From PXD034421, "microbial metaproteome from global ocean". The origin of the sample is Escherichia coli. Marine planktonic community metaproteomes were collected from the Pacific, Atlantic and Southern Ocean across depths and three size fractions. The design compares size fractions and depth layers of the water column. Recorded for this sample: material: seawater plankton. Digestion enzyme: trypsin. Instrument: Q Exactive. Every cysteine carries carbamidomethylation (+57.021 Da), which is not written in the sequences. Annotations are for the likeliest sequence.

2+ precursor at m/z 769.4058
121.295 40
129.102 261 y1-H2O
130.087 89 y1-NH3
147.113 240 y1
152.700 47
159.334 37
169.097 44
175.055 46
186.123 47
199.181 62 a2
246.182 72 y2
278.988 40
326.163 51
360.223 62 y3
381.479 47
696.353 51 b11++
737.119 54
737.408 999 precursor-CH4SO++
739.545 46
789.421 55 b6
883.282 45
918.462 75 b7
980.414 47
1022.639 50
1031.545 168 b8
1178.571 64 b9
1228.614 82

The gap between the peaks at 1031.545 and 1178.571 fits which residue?
Delta = 147.026; match: methionine (M) with oxidation (residue mass 147.035).

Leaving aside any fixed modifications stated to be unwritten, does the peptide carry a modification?
Yes, as follows: oxidation on M9.

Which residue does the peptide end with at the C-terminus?
Lysine, i.e. K.

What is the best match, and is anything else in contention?
LLRDYQELM(+15.99)NVK (confidence 99%)

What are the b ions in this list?
b6, b7, b8, b9 and b11.

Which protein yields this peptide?
Keratin, type II cytoskeletal 2 epidermal (KRT2, P35908, Homo sapiens), residues 459 to 470.